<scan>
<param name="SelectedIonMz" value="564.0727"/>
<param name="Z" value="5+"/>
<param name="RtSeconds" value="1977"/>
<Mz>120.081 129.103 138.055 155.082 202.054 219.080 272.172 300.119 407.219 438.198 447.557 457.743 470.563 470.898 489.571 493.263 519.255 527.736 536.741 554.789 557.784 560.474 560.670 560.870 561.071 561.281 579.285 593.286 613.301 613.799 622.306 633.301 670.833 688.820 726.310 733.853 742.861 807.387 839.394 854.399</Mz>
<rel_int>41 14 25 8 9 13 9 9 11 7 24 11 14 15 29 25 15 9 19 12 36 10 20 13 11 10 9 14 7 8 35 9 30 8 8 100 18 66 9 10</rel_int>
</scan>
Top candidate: AM[+15.9949]KPPGGESSNLFGSPEEATPSSRPNR
Confidence: good
Monoisotopic mass: 2815.3195 Da
Bond coverage: 10 of 26
Protein: Jupiter microtubule associated homolog 2 (JPT2, Q9H910)
Position in protein: 16-42
Taxon: Homo sapiens
Observed mass: 2815.327 Da
Peak identities: 733.853 is y14-H2O²⁺ | 807.387 is y15-H2O²⁺ | 120.081 is immonium F | 557.784 is y10²⁺ | 622.306 is y11²⁺ | 670.833 is y12²⁺ | 493.263 is y9²⁺ | 447.557 is y12³⁺ | 560.670 is p-NH3⁵⁺ | 536.741 is b11²⁺ | 742.861 is y14²⁺ | 593.286 is b12²⁺ | 560.870 is p-NH3⁵⁺ isotope | 219.080 is b2 | 407.219 is y7²⁺ | 561.071 is p-NH3⁵⁺ 2nd isotope | 457.743 is y8²⁺ | 560.474 is p-H2O⁵⁺ | 527.736 is b11-H2O²⁺ | 613.799 is y11-H2O²⁺ isotope | 155.082 is b2-CH4SO | 438.198 is internal PPGGE | 613.301 is y11-H2O²⁺

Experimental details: Organism(s): Homo sapiens. Proteolysis: trypsin. Precursors were fragmented using HCD.